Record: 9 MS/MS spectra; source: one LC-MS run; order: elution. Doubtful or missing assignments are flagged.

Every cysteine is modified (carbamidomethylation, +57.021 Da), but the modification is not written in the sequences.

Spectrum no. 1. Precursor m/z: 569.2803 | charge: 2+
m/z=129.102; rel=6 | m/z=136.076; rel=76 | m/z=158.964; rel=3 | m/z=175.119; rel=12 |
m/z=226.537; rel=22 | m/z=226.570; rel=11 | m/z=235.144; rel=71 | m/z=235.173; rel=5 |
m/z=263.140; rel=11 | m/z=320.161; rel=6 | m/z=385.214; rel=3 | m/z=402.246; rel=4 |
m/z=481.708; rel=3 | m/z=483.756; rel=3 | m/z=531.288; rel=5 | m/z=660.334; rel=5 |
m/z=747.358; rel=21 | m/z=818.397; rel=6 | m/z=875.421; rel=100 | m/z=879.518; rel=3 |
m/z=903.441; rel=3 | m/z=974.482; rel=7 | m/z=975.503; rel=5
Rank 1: YVGASEENIR (confidence 99%)
Chemical formula: C48H76N14O18
Matched peaks:
m/z=129.102; rel=6; ion=? | m/z=136.076; rel=76; ion=imm(Y) | m/z=158.964; rel=3; ion=? | m/z=175.119; rel=12; ion=y1 |
m/z=226.537; rel=22; ion=? | m/z=226.570; rel=11; ion=? | m/z=235.144; rel=71; ion=a2 | m/z=235.173; rel=5; ion=? |
m/z=263.140; rel=11; ion=b2 | m/z=320.161; rel=6; ion=b3 | m/z=385.214; rel=3; ion=y3-NH3 | m/z=402.246; rel=4; ion=y3 |
m/z=481.708; rel=3; ion=? | m/z=483.756; rel=3; ion=? | m/z=531.288; rel=5; ion=y4 | m/z=660.334; rel=5; ion=y5 |
m/z=747.358; rel=21; ion=y6 | m/z=818.397; rel=6; ion=y7 | m/z=875.421; rel=100; ion=y8 | m/z=879.518; rel=3; ion=? |
m/z=903.441; rel=3; ion=? | m/z=974.482; rel=7; ion=y9 | m/z=975.503; rel=5; ion=?

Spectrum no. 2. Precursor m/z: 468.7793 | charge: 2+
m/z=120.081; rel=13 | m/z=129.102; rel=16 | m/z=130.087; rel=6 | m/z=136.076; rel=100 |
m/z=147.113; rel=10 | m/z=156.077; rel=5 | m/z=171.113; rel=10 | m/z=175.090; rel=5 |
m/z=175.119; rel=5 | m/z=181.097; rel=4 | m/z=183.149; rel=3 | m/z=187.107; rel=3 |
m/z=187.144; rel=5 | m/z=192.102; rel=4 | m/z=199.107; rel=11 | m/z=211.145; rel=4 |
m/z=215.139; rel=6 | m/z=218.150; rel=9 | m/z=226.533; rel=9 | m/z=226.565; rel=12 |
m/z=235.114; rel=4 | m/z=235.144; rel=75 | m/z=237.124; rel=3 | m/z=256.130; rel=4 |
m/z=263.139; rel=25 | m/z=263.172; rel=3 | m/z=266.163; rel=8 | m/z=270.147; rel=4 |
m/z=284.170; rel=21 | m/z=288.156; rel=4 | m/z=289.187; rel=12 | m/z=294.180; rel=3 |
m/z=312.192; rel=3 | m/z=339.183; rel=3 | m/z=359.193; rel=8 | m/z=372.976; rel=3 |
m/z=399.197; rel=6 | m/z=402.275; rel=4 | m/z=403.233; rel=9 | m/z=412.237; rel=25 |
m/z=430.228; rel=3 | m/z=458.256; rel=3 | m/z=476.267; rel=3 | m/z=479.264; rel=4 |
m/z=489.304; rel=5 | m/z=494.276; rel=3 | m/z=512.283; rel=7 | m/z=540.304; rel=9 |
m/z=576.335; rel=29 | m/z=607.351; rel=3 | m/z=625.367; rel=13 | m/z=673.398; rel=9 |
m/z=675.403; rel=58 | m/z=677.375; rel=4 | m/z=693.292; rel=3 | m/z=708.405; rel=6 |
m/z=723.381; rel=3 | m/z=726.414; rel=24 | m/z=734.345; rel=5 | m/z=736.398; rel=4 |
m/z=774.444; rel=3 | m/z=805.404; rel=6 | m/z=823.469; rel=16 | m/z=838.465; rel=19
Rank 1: IPTLIDHK (confidence 99%)
Chemical formula: C43H73N11O12
Matched peaks:
m/z=120.081; rel=13; ion=? | m/z=129.102; rel=16; ion=y1-H2O | m/z=130.087; rel=6; ion=y1-NH3 | m/z=136.076; rel=100; ion=? |
m/z=147.113; rel=10; ion=y1 | m/z=156.077; rel=5; ion=? | m/z=171.113; rel=10; ion=? | m/z=175.090; rel=5; ion=? |
m/z=175.119; rel=5; ion=? | m/z=181.097; rel=4; ion=? | m/z=183.149; rel=3; ion=a2 | m/z=187.107; rel=3; ion=? |
m/z=187.144; rel=5; ion=? | m/z=192.102; rel=4; ion=? | m/z=199.107; rel=11; ion=? | m/z=211.145; rel=4; ion=b2 |
m/z=215.139; rel=6; ion=? | m/z=218.150; rel=9; ion=? | m/z=226.533; rel=9; ion=? | m/z=226.565; rel=12; ion=? |
m/z=235.114; rel=4; ion=? | m/z=235.144; rel=75; ion=? | m/z=237.124; rel=3; ion=? | m/z=256.130; rel=4; ion=? |
m/z=263.139; rel=25; ion=? | m/z=263.172; rel=3; ion=? | m/z=266.163; rel=8; ion=y2-H2O | m/z=270.147; rel=4; ion=? |
m/z=284.170; rel=21; ion=y2 | m/z=288.156; rel=4; ion=? | m/z=289.187; rel=12; ion=? | m/z=294.180; rel=3; ion=b3-H2O |
m/z=312.192; rel=3; ion=b3 | m/z=339.183; rel=3; ion=? | m/z=359.193; rel=8; ion=? | m/z=372.976; rel=3; ion=? |
m/z=399.197; rel=6; ion=y3 | m/z=402.275; rel=4; ion=? | m/z=403.233; rel=9; ion=y7-H2O^2+ | m/z=412.237; rel=25; ion=y7^2+ |
m/z=430.228; rel=3; ion=? | m/z=458.256; rel=3; ion=? | m/z=476.267; rel=3; ion=? | m/z=479.264; rel=4; ion=int LIDH |
m/z=489.304; rel=5; ion=? | m/z=494.276; rel=3; ion=y4-H2O | m/z=512.283; rel=7; ion=y4 | m/z=540.304; rel=9; ion=int PTLID |
m/z=576.335; rel=29; ion=? | m/z=607.351; rel=3; ion=y5-H2O | m/z=625.367; rel=13; ion=y5 | m/z=673.398; rel=9; ion=? |
m/z=675.403; rel=58; ion=? | m/z=677.375; rel=4; ion=? | m/z=693.292; rel=3; ion=? | m/z=708.405; rel=6; ion=y6-H2O |
m/z=723.381; rel=3; ion=? | m/z=726.414; rel=24; ion=y6 | m/z=734.345; rel=5; ion=? | m/z=736.398; rel=4; ion=? |
m/z=774.444; rel=3; ion=? | m/z=805.404; rel=6; ion=? | m/z=823.469; rel=16; ion=y7 | m/z=838.465; rel=19; ion=?
Further peaks fit a co-eluting peptide: VYVSSLAAK/2 at m/z 469.27, with y2 (218.150) | b2 (263.139) | y3 (289.187) | y5 (489.304) | y6 (576.335) | y7 (675.403) | y8 (838.465)

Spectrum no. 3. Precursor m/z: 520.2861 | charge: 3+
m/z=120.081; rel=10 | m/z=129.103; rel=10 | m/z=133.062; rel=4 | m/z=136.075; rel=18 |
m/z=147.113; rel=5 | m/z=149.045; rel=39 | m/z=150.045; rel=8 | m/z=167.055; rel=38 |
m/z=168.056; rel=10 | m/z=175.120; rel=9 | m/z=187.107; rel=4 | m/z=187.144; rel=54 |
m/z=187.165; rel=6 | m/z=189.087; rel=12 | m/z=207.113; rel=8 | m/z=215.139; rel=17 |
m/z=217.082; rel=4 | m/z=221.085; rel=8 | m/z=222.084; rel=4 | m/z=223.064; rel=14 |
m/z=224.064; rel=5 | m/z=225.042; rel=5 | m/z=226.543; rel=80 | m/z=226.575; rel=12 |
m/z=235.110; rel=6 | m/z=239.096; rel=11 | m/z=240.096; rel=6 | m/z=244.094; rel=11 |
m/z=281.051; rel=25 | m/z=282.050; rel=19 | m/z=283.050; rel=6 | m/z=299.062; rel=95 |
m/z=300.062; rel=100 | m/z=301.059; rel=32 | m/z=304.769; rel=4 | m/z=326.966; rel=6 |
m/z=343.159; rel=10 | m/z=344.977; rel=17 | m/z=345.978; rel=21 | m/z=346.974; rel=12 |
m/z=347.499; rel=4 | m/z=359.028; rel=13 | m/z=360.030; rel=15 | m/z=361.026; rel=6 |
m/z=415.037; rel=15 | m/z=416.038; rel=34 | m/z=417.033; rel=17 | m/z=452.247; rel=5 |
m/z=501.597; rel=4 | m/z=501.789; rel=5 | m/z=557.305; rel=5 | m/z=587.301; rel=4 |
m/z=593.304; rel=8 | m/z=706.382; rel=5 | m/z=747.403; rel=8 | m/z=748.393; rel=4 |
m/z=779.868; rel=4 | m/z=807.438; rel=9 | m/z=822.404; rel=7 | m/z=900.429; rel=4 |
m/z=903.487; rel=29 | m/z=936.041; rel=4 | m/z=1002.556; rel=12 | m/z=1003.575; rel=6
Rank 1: TLVDQVGVDELSKR (confidence 90%)
Chemical formula: C66H115N19O24
Matched peaks:
m/z=120.081; rel=10; ion=? | m/z=129.103; rel=10; ion=? | m/z=133.062; rel=4; ion=? | m/z=136.075; rel=18; ion=? |
m/z=147.113; rel=5; ion=? | m/z=149.045; rel=39; ion=? | m/z=150.045; rel=8; ion=? | m/z=167.055; rel=38; ion=? |
m/z=168.056; rel=10; ion=? | m/z=175.120; rel=9; ion=y1 | m/z=187.107; rel=4; ion=? | m/z=187.144; rel=54; ion=a2 |
m/z=187.165; rel=6; ion=? | m/z=189.087; rel=12; ion=? | m/z=207.113; rel=8; ion=? | m/z=215.139; rel=17; ion=b2 |
m/z=217.082; rel=4; ion=? | m/z=221.085; rel=8; ion=? | m/z=222.084; rel=4; ion=? | m/z=223.064; rel=14; ion=? |
m/z=224.064; rel=5; ion=? | m/z=225.042; rel=5; ion=? | m/z=226.543; rel=80; ion=? | m/z=226.575; rel=12; ion=? |
m/z=235.110; rel=6; ion=? | m/z=239.096; rel=11; ion=? | m/z=240.096; rel=6; ion=? | m/z=244.094; rel=11; ion=? |
m/z=281.051; rel=25; ion=? | m/z=282.050; rel=19; ion=? | m/z=283.050; rel=6; ion=? | m/z=299.062; rel=95; ion=? |
m/z=300.062; rel=100; ion=? | m/z=301.059; rel=32; ion=? | m/z=304.769; rel=4; ion=? | m/z=326.966; rel=6; ion=? |
m/z=343.159; rel=10; ion=? | m/z=344.977; rel=17; ion=? | m/z=345.978; rel=21; ion=? | m/z=346.974; rel=12; ion=? |
m/z=347.499; rel=4; ion=? | m/z=359.028; rel=13; ion=? | m/z=360.030; rel=15; ion=? | m/z=361.026; rel=6; ion=? |
m/z=415.037; rel=15; ion=? | m/z=416.038; rel=34; ion=? | m/z=417.033; rel=17; ion=? | m/z=452.247; rel=5; ion=y8^2+ |
m/z=501.597; rel=4; ion=? | m/z=501.789; rel=5; ion=y9^2+ | m/z=557.305; rel=5; ion=y10-NH3^2+ | m/z=587.301; rel=4; ion=? |
m/z=593.304; rel=8; ion=? | m/z=706.382; rel=5; ion=? | m/z=747.403; rel=8; ion=y6 | m/z=748.393; rel=4; ion=? |
m/z=779.868; rel=4; ion=? | m/z=807.438; rel=9; ion=? | m/z=822.404; rel=7; ion=? | m/z=900.429; rel=4; ion=? |
m/z=903.487; rel=29; ion=y8 | m/z=936.041; rel=4; ion=? | m/z=1002.556; rel=12; ion=y9 | m/z=1003.575; rel=6; ion=?

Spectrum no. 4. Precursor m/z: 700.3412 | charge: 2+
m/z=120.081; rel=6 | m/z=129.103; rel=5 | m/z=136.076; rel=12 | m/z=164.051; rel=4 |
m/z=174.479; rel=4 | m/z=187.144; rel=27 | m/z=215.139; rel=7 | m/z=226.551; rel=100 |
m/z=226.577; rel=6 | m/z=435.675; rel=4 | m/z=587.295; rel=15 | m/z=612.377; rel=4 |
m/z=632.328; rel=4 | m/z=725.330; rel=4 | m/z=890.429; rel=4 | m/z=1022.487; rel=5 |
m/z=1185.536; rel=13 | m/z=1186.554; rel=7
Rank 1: TIYDQFGEEGLK (confidence 90%)
Chemical formula: C63H94N14O22
Matched peaks:
m/z=120.081; rel=6; ion=imm(F) | m/z=129.103; rel=5; ion=y1-H2O | m/z=136.076; rel=12; ion=imm(Y) | m/z=164.051; rel=4; ion=? |
m/z=174.479; rel=4; ion=? | m/z=187.144; rel=27; ion=a2 | m/z=215.139; rel=7; ion=b2 | m/z=226.551; rel=100; ion=? |
m/z=226.577; rel=6; ion=? | m/z=435.675; rel=4; ion=? | m/z=587.295; rel=15; ion=? | m/z=612.377; rel=4; ion=? |
m/z=632.328; rel=4; ion=y6 | m/z=725.330; rel=4; ion=? | m/z=890.429; rel=4; ion=y8-NH3 | m/z=1022.487; rel=5; ion=y9 |
m/z=1185.536; rel=13; ion=y10 | m/z=1186.554; rel=7; ion=?

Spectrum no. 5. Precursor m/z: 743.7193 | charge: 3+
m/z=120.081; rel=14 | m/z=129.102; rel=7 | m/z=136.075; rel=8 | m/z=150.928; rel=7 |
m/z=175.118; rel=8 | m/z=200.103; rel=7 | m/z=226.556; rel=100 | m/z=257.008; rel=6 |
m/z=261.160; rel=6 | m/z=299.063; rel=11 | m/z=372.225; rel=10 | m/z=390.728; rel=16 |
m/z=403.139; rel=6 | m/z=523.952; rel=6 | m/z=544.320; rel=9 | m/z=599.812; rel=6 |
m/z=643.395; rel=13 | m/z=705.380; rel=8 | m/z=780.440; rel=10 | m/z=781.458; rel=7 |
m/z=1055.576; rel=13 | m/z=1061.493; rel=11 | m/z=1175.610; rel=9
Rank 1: DYRLPETEGIGAFHVLQQR (confidence 90%)
Chemical formula: C99H153N29O30
Matched peaks:
m/z=120.081; rel=14; ion=imm(F) | m/z=129.102; rel=7; ion=? | m/z=136.075; rel=8; ion=imm(Y) | m/z=150.928; rel=7; ion=? |
m/z=175.118; rel=8; ion=y1 | m/z=200.103; rel=7; ion=? | m/z=226.556; rel=100; ion=? | m/z=257.008; rel=6; ion=? |
m/z=261.160; rel=6; ion=? | m/z=299.063; rel=11; ion=? | m/z=372.225; rel=10; ion=? | m/z=390.728; rel=16; ion=y6^2+ |
m/z=403.139; rel=6; ion=? | m/z=523.952; rel=6; ion=? | m/z=544.320; rel=9; ion=y4 | m/z=599.812; rel=6; ion=? |
m/z=643.395; rel=13; ion=y5 | m/z=705.380; rel=8; ion=y18^3+ | m/z=780.440; rel=10; ion=y6 | m/z=781.458; rel=7; ion=? |
m/z=1055.576; rel=13; ion=y9 | m/z=1061.493; rel=11; ion=b9 | m/z=1175.610; rel=9; ion=?

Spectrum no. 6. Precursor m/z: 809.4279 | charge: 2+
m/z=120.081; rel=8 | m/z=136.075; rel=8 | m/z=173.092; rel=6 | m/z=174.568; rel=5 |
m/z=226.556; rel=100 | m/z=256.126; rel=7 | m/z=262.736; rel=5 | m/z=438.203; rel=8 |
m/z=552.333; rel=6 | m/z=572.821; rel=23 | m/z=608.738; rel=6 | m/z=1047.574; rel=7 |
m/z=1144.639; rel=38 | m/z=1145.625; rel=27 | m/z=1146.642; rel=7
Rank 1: ATTAEPPDALYSLIR (confidence 60%)
Matched peaks:
m/z=120.081; rel=8; ion=? | m/z=136.075; rel=8; ion=imm(Y) | m/z=173.092; rel=6; ion=b2 | m/z=174.568; rel=5; ion=? |
m/z=226.556; rel=100; ion=? | m/z=256.126; rel=7; ion=b3-H2O | m/z=262.736; rel=5; ion=? | m/z=438.203; rel=8; ion=? |
m/z=552.333; rel=6; ion=? | m/z=572.821; rel=23; ion=y10^2+ | m/z=608.738; rel=6; ion=? | m/z=1047.574; rel=7; ion=y9 |
m/z=1144.639; rel=38; ion=y10 | m/z=1145.625; rel=27; ion=? | m/z=1146.642; rel=7; ion=?

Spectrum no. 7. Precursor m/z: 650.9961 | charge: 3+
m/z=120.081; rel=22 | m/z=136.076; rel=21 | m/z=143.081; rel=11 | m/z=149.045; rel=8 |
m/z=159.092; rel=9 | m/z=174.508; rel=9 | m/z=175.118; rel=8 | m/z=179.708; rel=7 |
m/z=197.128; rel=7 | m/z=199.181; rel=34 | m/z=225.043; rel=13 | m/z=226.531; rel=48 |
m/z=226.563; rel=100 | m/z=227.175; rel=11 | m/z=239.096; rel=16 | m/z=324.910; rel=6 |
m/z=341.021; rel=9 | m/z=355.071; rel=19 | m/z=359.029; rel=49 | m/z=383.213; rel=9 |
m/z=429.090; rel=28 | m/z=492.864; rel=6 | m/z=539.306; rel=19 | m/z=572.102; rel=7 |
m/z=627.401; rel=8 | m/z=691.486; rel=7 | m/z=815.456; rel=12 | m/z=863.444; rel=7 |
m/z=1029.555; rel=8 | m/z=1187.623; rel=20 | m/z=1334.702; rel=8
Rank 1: LISMDGFGTDVYIHLNR (confidence 90%)
Chemical formula: C87H135N23O26S
Matched peaks:
m/z=120.081; rel=22; ion=imm(F) | m/z=136.076; rel=21; ion=imm(Y) | m/z=143.081; rel=11; ion=? | m/z=149.045; rel=8; ion=? |
m/z=159.092; rel=9; ion=? | m/z=174.508; rel=9; ion=? | m/z=175.118; rel=8; ion=y1 | m/z=179.708; rel=7; ion=? |
m/z=197.128; rel=7; ion=? | m/z=199.181; rel=34; ion=a2 | m/z=225.043; rel=13; ion=? | m/z=226.531; rel=48; ion=? |
m/z=226.563; rel=100; ion=? | m/z=227.175; rel=11; ion=b2 | m/z=239.096; rel=16; ion=? | m/z=324.910; rel=6; ion=? |
m/z=341.021; rel=9; ion=? | m/z=355.071; rel=19; ion=? | m/z=359.029; rel=49; ion=? | m/z=383.213; rel=9; ion=? |
m/z=429.090; rel=28; ion=? | m/z=492.864; rel=6; ion=? | m/z=539.306; rel=19; ion=y4 | m/z=572.102; rel=7; ion=? |
m/z=627.401; rel=8; ion=? | m/z=691.486; rel=7; ion=? | m/z=815.456; rel=12; ion=y6 | m/z=863.444; rel=7; ion=? |
m/z=1029.555; rel=8; ion=y8 | m/z=1187.623; rel=20; ion=y10 | m/z=1334.702; rel=8; ion=y11

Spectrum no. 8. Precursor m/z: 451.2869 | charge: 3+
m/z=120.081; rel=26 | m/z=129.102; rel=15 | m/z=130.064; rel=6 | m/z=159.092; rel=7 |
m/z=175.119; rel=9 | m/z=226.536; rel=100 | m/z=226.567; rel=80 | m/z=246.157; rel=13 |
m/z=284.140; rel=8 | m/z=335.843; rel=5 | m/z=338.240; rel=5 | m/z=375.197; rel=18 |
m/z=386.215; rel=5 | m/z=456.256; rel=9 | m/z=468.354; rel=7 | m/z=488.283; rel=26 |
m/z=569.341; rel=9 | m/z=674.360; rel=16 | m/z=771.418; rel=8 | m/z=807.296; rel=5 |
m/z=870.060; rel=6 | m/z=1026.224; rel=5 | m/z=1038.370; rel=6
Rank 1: LKLILPWLEAR (confidence 99%)
Chemical formula: C66H110N16O14
Matched peaks:
m/z=120.081; rel=26; ion=? | m/z=129.102; rel=15; ion=? | m/z=130.064; rel=6; ion=? | m/z=159.092; rel=7; ion=imm(W) |
m/z=175.119; rel=9; ion=y1 | m/z=226.536; rel=100; ion=? | m/z=226.567; rel=80; ion=? | m/z=246.157; rel=13; ion=y2 |
m/z=284.140; rel=8; ion=? | m/z=335.843; rel=5; ion=? | m/z=338.240; rel=5; ion=b3-NH3 | m/z=375.197; rel=18; ion=y3 |
m/z=386.215; rel=5; ion=y6^2+ | m/z=456.256; rel=9; ion=? | m/z=468.354; rel=7; ion=b4 | m/z=488.283; rel=26; ion=y4 |
m/z=569.341; rel=9; ion=? | m/z=674.360; rel=16; ion=y5 | m/z=771.418; rel=8; ion=y6 | m/z=807.296; rel=5; ion=? |
m/z=870.060; rel=6; ion=? | m/z=1026.224; rel=5; ion=? | m/z=1038.370; rel=6; ion=?

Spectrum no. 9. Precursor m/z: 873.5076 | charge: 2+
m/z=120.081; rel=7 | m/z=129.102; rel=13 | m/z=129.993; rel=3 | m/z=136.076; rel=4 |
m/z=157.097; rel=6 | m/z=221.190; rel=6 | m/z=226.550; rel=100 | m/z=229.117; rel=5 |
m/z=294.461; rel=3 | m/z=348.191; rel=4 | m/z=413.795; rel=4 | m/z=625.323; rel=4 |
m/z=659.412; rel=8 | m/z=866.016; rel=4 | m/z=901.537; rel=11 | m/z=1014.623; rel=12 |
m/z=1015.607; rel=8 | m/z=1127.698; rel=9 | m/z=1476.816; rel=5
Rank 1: GVLDSFLIEITANILK (confidence 90%)
Chemical formula: C81H136N18O24
Matched peaks:
m/z=120.081; rel=7; ion=imm(F) | m/z=129.102; rel=13; ion=a2 | m/z=129.993; rel=3; ion=? | m/z=136.076; rel=4; ion=? |
m/z=157.097; rel=6; ion=b2 | m/z=221.190; rel=6; ion=? | m/z=226.550; rel=100; ion=? | m/z=229.117; rel=5; ion=? |
m/z=294.461; rel=3; ion=? | m/z=348.191; rel=4; ion=int SFL | m/z=413.795; rel=4; ion=? | m/z=625.323; rel=4; ion=? |
m/z=659.412; rel=8; ion=y6 | m/z=866.016; rel=4; ion=? | m/z=901.537; rel=11; ion=y8 | m/z=1014.623; rel=12; ion=y9 |
m/z=1015.607; rel=8; ion=? | m/z=1127.698; rel=9; ion=y10 | m/z=1476.816; rel=5; ion=y13

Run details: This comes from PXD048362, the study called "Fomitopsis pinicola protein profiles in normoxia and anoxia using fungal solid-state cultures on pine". Biological source: Fomitopsis pinicola. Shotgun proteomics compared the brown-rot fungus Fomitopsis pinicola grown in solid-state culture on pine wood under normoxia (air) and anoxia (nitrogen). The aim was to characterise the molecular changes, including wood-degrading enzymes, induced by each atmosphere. Proteolysis: trypsin. MS used: Orbitrap Exploris 480.